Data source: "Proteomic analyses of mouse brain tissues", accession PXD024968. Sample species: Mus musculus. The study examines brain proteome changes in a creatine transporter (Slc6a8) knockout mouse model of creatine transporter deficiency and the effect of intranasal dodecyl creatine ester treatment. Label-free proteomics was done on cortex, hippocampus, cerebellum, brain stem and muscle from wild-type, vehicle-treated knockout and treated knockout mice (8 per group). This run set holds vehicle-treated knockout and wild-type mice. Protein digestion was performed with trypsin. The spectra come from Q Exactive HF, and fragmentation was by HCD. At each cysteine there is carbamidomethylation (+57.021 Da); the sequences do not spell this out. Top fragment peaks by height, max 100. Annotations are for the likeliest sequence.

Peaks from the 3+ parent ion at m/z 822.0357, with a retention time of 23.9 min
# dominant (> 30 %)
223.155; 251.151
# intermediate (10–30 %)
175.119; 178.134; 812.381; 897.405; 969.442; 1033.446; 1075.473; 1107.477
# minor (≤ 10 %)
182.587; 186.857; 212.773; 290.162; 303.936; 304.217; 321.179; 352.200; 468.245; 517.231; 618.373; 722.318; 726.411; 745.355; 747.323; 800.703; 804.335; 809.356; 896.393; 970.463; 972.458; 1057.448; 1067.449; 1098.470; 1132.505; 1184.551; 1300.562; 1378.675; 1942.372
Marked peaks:
  321.179 y3+ +SSK
  468.245 y4+ +F
  809.356 y7+ +GHM(ox)
  896.393 y8+ +S
  1033.446 y9+ +H
  517.231 y9++
  804.335 y14++
  897.405 y16++ +SV
  1107.477 y20++
  251.151 b2+ +HI
  352.200 b3+ +T
  972.458 b9+
  1075.473 y20-CH4SO++
  1098.470 y20-H2O++
  223.155 a2+
  800.703 parent-CH4SO+++
Putative peptide: HITGFDSVDDESKHSGHM(ox)FSSK [90%]
Modified residues: oxidation on M18 | Theoretical neutral mass: 2463.0761 Da | Mass error: +3.7 ppm | Explained intensity: 65% | Cleavages seen: 10 of 21 | Organism: Mus musculus | Precursor neutral mass: 2463.085 Da | Order not fixed by the main ion series: H1-I2, G4-D6, S7-V8, D10-K13, G16-M18, S20-K22